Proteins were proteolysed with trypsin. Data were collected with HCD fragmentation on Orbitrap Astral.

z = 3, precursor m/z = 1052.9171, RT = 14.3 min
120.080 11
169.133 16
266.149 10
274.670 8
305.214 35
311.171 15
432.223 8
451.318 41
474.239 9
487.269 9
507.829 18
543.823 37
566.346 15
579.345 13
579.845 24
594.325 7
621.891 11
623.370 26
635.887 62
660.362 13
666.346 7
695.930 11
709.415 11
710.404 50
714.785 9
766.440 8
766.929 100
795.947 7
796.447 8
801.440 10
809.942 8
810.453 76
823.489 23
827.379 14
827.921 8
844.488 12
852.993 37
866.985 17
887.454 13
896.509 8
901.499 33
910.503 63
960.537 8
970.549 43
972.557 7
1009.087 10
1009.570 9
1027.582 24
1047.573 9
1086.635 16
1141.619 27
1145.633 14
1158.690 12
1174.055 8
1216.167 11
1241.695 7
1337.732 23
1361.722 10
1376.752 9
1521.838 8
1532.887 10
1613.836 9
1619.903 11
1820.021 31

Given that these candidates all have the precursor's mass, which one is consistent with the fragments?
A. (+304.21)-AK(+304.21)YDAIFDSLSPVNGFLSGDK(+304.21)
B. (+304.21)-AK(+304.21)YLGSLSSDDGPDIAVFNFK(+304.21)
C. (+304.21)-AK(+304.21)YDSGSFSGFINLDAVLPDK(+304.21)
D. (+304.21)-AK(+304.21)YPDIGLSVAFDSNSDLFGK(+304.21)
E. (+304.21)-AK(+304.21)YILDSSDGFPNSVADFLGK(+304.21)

Choose A, (+304.21)-AK(+304.21)YDAIFDSLSPVNGFLSGDK(+304.21). In terms of matched b and y ions, the counts are 21 for A, 1 for B, 5 for C, 2 for D and 2 for E.

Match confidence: firm, 99%
Annotated peaks: y1 +K(+304.21) 451.318, y2 +D 566.346, y3 +G 623.370, y4 +S 710.404, y5 +L 823.489, y6 +F 970.549, y7 +G 1027.582, y8 +N 1141.619, y10 +PV 1337.732, b4 1086.635, b4^2 543.823, b5^2 +A 579.345, b6^2 +I 635.887, b7^2 +F 709.415, b8 +D 1532.887, b8^2 766.929, b9 +S 1619.903, b9^2 810.453, b10^2 +L 866.985, b11 +S 1820.021, b11^2 910.503, y2-18^2 274.670, y7-18 1009.570, y10-18^2 660.362, b9-18^2 801.440, b11-18^2 901.499, internal PVN 311.171, internal NGFL 432.223, imm(F) 120.080, cleaved tag 305.214